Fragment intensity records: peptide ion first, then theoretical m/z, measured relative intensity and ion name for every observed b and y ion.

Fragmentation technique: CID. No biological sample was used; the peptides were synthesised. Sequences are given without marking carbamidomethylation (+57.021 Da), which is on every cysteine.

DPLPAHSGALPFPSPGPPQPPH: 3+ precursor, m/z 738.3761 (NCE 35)
(627.817, 1.000) y12++
(959.495, 0.610) b10
(413.714, 0.580) y8++
(505.756, 0.560) y10++
(1203.616, 0.530) b12
(1010.505, 0.480) y10
(602.311, 0.470) b12++
(694.354, 0.390) b14++
(826.421, 0.350) y8
(944.479, 0.270) y19++
(932.473, 0.210) b19++
(350.182, 0.160) y3
(528.777, 0.120) b11++
(672.346, 0.120) y6
(650.838, 0.090) b13++
(336.677, 0.080) y6++
(846.410, 0.080) b9
(1387.700, 0.080) b14
(480.251, 0.070) b10++
(729.368, 0.070) y7
(913.453, 0.070) y9
(684.359, 0.060) y13++
(771.391, 0.060) b16++
(326.171, 0.040) b3
(575.294, 0.040) y5
(1254.627, 0.040) y12
(579.291, 0.030) y11++
(1157.574, 0.030) y11
(457.230, 0.020) y9++
(478.241, 0.010) y4
(748.388, 0.010) y15++
(1001.021, 0.010) y20++

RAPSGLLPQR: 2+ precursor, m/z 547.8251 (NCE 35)
(695.420, 1.000) b7
(867.505, 0.583) y8
(938.542, 0.417) y9
(920.531, 0.375) b9
(400.230, 0.181) y3
(582.336, 0.153) b6
(175.119, 0.139) y1
(434.256, 0.125) y8++
(683.420, 0.083) y6
(513.314, 0.069) y4
(228.146, 0.056) b2
(770.452, 0.056) y7
(235.130, 0.042) b5++
(626.398, 0.042) y5
(412.230, 0.028) b4
(469.252, 0.028) b5
(469.775, 0.028) y9++
(792.473, 0.028) b8
(303.178, 0.014) y2
(348.214, 0.014) b7++
(460.769, 0.014) b9++

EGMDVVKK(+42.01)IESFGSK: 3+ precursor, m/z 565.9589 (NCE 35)
(654.309, 1.000) y6
(582.835, 0.710) y10++
(525.267, 0.360) y5
(533.301, 0.280) y9++
(689.882, 0.130) y12++
(767.393, 0.130) y7
(384.200, 0.090) y7++
(632.369, 0.090) y11++
(291.166, 0.080) y3
(438.235, 0.080) y4
(521.784, 0.050) b9++
(318.112, 0.040) b3
(327.658, 0.040) y6++
(586.305, 0.040) b10++
(469.253, 0.030) y8++
(532.207, 0.030) b5
(755.403, 0.030) y13++
(465.242, 0.020) b8++
(631.276, 0.020) b6
(759.371, 0.020) b7
(783.913, 0.020) y14++
(937.499, 0.020) y8
(234.145, 0.010) y2

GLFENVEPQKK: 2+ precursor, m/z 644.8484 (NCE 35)
(500.319, 1.000) y4
(559.796, 0.690) y9++
(842.473, 0.440) y7
(629.362, 0.370) y5
(971.516, 0.240) y8
(728.430, 0.210) y6
(789.378, 0.150) b7
(660.335, 0.090) b6
(486.261, 0.080) y8++
(1118.584, 0.080) y9
(318.181, 0.070) b3
(561.267, 0.070) b5
(275.208, 0.060) y2
(616.338, 0.060) y10++
(1142.584, 0.060) b10
(447.224, 0.050) b4
(1014.489, 0.050) b9
(421.740, 0.030) y7++
(403.266, 0.020) y3

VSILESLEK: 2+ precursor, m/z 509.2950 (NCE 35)
(718.398, 1.000) y6
(831.482, 0.940) y7
(605.314, 0.680) y5
(416.245, 0.370) y7++
(918.514, 0.280) y8
(476.271, 0.220) y4
(187.108, 0.190) b2
(413.276, 0.160) b4
(300.192, 0.110) b3
(542.318, 0.050) b5
(871.477, 0.050) b8
(276.155, 0.030) y2
(389.239, 0.030) y3
(459.761, 0.030) y8++
(742.435, 0.020) b7

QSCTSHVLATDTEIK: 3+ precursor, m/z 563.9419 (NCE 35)
(777.399, 1.000) y7
(706.362, 0.961) y6
(890.483, 0.615) y8
(607.325, 0.423) y11++
(657.849, 0.385) y12++
(490.287, 0.269) y4
(260.197, 0.231) y2
(605.314, 0.231) y5
(737.864, 0.192) y13++
(389.239, 0.154) y3
(400.671, 0.154) b7++
(457.213, 0.154) b8++
(492.732, 0.154) b9++
(543.256, 0.154) b10++
(715.814, 0.154) b13++
(781.380, 0.154) y14++
(351.137, 0.077) b6++
(353.685, 0.077) y6++
(495.279, 0.077) y9++
(600.769, 0.077) b11++
(701.267, 0.077) b6
(989.551, 0.077) y9
(445.745, 0.038) y8++
(772.357, 0.038) b14++

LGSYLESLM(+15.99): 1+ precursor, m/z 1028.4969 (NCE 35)
(863.451, 1.000) b8
(663.335, 0.612) b6
(608.296, 0.438) y5
(750.367, 0.400) b7
(495.212, 0.375) y4
(421.208, 0.150) b4
(534.292, 0.150) b5
(366.169, 0.137) y3
(771.359, 0.112) y6
(858.391, 0.025) y7

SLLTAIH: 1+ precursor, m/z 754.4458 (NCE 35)
(486.292, 1.000) b5
(599.376, 0.873) b6
(441.246, 0.302) y4
(554.330, 0.302) y5
(269.161, 0.270) y2
(340.198, 0.190) y3
(415.255, 0.063) b4
(314.207, 0.048) b3

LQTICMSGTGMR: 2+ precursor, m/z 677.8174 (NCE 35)
(1113.485, 1.000) y10
(899.353, 0.820) y8
(1012.437, 0.344) y9
(608.282, 0.246) y6
(739.323, 0.197) y7
(242.150, 0.180) b2
(521.250, 0.180) y5
(557.246, 0.148) y10++
(343.198, 0.115) b3
(363.181, 0.066) y3
(456.282, 0.066) b4
(464.229, 0.066) y4
(621.275, 0.066) y11++
(616.312, 0.049) b5
(747.353, 0.049) b6
(834.385, 0.049) b7
(1180.516, 0.049) b11
(450.180, 0.033) y8++
(891.406, 0.033) b8
(992.454, 0.033) b9

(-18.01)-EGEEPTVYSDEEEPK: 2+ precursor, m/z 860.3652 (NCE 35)
(996.416, 1.000) y8
(833.352, 0.430) y7
(746.320, 0.360) y6
(647.296, 0.330) y11++
(1476.565, 0.270) b13
(724.315, 0.230) b7
(887.378, 0.220) b8
(598.770, 0.180) y10++
(1293.584, 0.150) y11
(502.251, 0.110) y4
(974.410, 0.090) b9
(373.208, 0.070) y3
(631.293, 0.070) y5
(244.166, 0.060) y2
(711.817, 0.060) y12++
(1095.484, 0.060) y9
(1347.522, 0.060) b12
(427.146, 0.050) b4
(625.246, 0.050) b6
(1218.480, 0.040) b11
(1196.532, 0.030) y10
(776.339, 0.020) y13++
(804.849, 0.020) y14++
(298.103, 0.010) b3
(524.199, 0.010) b5
(1089.437, 0.010) b10
(1573.618, 0.010) b14

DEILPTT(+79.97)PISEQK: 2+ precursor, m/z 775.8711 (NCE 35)
(1080.497, 1.000) y9
(358.161, 0.360) b3
(597.294, 0.260) y10++
(471.245, 0.210) b4
(540.752, 0.190) y9++
(718.358, 0.170) y12++
(245.077, 0.120) b2
(1193.581, 0.100) y10
(701.383, 0.090) y6
(491.246, 0.060) y4
(653.836, 0.060) y11++
(492.226, 0.020) y8++
(669.345, 0.020) b6
(882.397, 0.020) y7
(983.445, 0.020) y8
(1060.496, 0.020) b9
(1404.629, 0.020) b12
(275.171, 0.010) y2
(404.214, 0.010) y3
(568.298, 0.010) b5
(604.330, 0.010) y5

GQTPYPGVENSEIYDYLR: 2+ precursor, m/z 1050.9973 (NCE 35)
(907.933, 1.000) y15++
(1554.743, 0.580) y13
(777.875, 0.570) y13++
(958.457, 0.480) y16++
(1301.601, 0.190) y10
(729.357, 0.100) y5
(1814.859, 0.100) y15
(1172.558, 0.080) y9
(842.441, 0.060) y6
(451.266, 0.050) y3
(547.251, 0.040) b5
(566.293, 0.040) y4
(800.394, 0.040) b8
(859.407, 0.040) y14++
(1058.515, 0.040) y8
(1372.638, 0.040) b13
(929.436, 0.030) b9
(971.483, 0.030) y7
(1400.669, 0.030) y11
(1457.691, 0.030) y12
(1717.807, 0.030) y14
(1259.554, 0.020) b12
(1535.701, 0.020) b14
(1650.728, 0.020) b15
(1926.876, 0.010) b17

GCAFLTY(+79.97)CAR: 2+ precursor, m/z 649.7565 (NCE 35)
(863.348, 1.000) y6
(750.264, 0.920) y5
(1010.417, 0.490) y7
(549.249, 0.350) b5
(1081.454, 0.310) y8
(436.165, 0.240) b4
(289.096, 0.220) b3
(406.187, 0.180) y3
(541.230, 0.140) y8++
(218.059, 0.100) b2
(1124.394, 0.100) b9
(893.326, 0.060) b7
(505.712, 0.050) y7++
(621.246, 0.040) y9++
(1053.357, 0.040) b8
(432.178, 0.030) y6++
(246.156, 0.020) y2

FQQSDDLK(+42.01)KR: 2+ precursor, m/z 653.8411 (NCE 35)
(903.489, 1.000) y7
(1031.548, 0.900) y8
(701.430, 0.630) y5
(586.404, 0.590) y4
(276.134, 0.470) b2
(516.278, 0.430) y8++
(816.457, 0.340) y6
(606.252, 0.300) b5
(473.319, 0.270) y3
(303.214, 0.180) y2
(580.307, 0.180) y9++
(721.279, 0.180) b6
(404.193, 0.170) b3
(1004.468, 0.090) b8
(491.225, 0.060) b4
(1159.607, 0.060) y9
(351.219, 0.040) y5++
(408.732, 0.040) y6++
(834.363, 0.040) b7
(1132.563, 0.040) b9
(452.248, 0.030) y7++
(566.785, 0.030) b9++
(502.738, 0.020) b8++